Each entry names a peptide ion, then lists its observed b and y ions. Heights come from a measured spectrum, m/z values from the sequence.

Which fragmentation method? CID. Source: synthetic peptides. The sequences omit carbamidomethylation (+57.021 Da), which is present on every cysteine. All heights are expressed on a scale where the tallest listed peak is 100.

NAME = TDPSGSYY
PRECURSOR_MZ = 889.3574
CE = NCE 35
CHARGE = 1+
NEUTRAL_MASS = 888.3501
#Ion m/z,INTENSITY [%],label
458.1881,3,b5
545.2202,25,b6
673.2828,100,y6
708.2835,67,b7
788.3098,1,y7
END

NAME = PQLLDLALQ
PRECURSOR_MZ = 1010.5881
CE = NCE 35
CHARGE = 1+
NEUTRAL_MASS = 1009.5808
#Ion m/z,INTENSITY [%],label
339.2027,9,b3
452.2867,11,b4
567.3137,44,b5
672.3926,2,y6
680.3978,22,b6
751.4349,54,b7
785.4767,3,y7
864.5189,100,b8
END

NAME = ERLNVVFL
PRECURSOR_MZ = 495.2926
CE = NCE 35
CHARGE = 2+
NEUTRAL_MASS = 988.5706
#Ion m/z,INTENSITY [%],label
279.1703,69,y2
356.2110,5,b6++
378.2387,11,y3
399.2350,2,b3
429.7452,67,b7++
477.3072,24,y4
513.2780,3,b4
612.3464,18,b5
704.4341,2,y6
711.4148,100,b6
858.4832,26,b7
860.5353,1,y7
END

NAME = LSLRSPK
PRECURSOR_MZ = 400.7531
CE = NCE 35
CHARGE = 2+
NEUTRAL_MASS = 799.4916
#Ion m/z,INTENSITY [%],label
147.1128,8,y1
201.1234,37,b2
244.1656,17,y2
279.1739,2,b5++
300.6950,23,y5++
314.2074,32,b3
327.7003,14,b6++
331.1976,13,y3
344.2110,97,y6++
470.3085,25,b4
487.2987,27,y4
557.3406,37,b5
600.3828,100,y5
654.3933,10,b6
687.4148,82,y6
END

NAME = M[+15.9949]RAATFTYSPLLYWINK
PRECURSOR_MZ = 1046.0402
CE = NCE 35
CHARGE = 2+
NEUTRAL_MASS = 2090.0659
#Ion m/z,INTENSITY [%],label
374.2398,18,y3
375.1809,11,b3
446.2180,7,b4
523.8053,4,y8++
547.2657,4,b5
560.3191,54,y4
571.7686,4,b10++
628.3106,7,b11++
684.8527,14,b12++
694.3341,18,b6
723.3824,68,y5
766.3843,39,b13++
772.9110,4,y12++
795.3818,11,b7
823.4349,7,y13++
836.4665,39,y6
858.9534,11,y14++
859.4240,36,b14++
894.4720,29,y15++
915.9660,21,b15++
949.5505,14,y7
958.4451,36,b8
972.5225,25,y16++
972.9875,14,b16++
1133.6354,43,y9
1142.5299,4,b10
1255.6140,32,b11
1296.6987,14,y10
1368.6980,82,b12
1397.7463,25,y11
1531.7614,100,b13
1544.8148,7,y12
1645.8624,7,y13
1716.8995,7,y14
1717.8407,43,b14
1787.9366,11,y15
1830.9247,54,b15
1944.9677,7,b16
END

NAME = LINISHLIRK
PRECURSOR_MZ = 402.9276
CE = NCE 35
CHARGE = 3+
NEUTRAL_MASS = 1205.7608
#Ion m/z,INTENSITY [%],label
227.1754,10,b2
341.2183,1,b3
377.2401,4,y6++
433.7822,5,y7++
490.8036,100,y8++
547.3456,9,y9++
END

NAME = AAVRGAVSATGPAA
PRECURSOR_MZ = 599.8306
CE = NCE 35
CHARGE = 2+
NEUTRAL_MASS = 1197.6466
#Ion m/z,INTENSITY [%],label
258.1448,35,y3
315.1663,36,y4
398.2510,15,b4
416.2140,57,y5
455.2725,1,b5
471.2618,4,b11++
479.2592,1,y11++
487.2511,17,y6
519.7881,30,b12++
526.3096,15,b6
528.7935,7,y12++
555.3067,100,b13++
564.3120,2,y13++
574.2831,71,y7
625.3780,99,b7
673.3515,10,y8
712.4100,24,b8
783.4471,78,b9
801.4101,6,y10
884.4948,80,b10
941.5163,72,b11
957.5112,3,y11
END

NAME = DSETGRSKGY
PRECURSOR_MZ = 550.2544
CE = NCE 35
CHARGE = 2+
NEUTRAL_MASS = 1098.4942
#Ion m/z,INTENSITY [%],label
182.0812,3,y1
203.0663,6,b2
239.1026,16,y2
332.1089,1,b3
367.1976,2,y3
384.7036,11,y7++
431.2067,3,b8++
433.1565,4,b4
449.2249,27,y8++
454.2296,12,y4
459.7174,17,b9++
492.7409,100,y9++
610.3307,5,y5
646.2791,10,b6
667.3522,4,y6
733.3111,8,b7
768.3999,24,y7
861.4061,17,b8
897.4424,2,y8
918.4276,2,b9
END

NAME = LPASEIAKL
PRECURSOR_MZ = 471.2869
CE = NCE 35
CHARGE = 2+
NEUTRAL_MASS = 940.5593
#Ion m/z,INTENSITY [%],label
211.1441,7,b2
260.1969,4,y2
282.1812,2,b3
331.2340,3,y3
369.2133,1,b4
405.7396,13,b8++
414.7449,100,y8++
444.3181,4,y4
498.2558,4,b5
573.3607,3,y5
611.3399,3,b6
660.3926,10,y6
682.3770,12,b7
731.4298,26,y7
810.4720,6,b8
828.4825,14,y8
END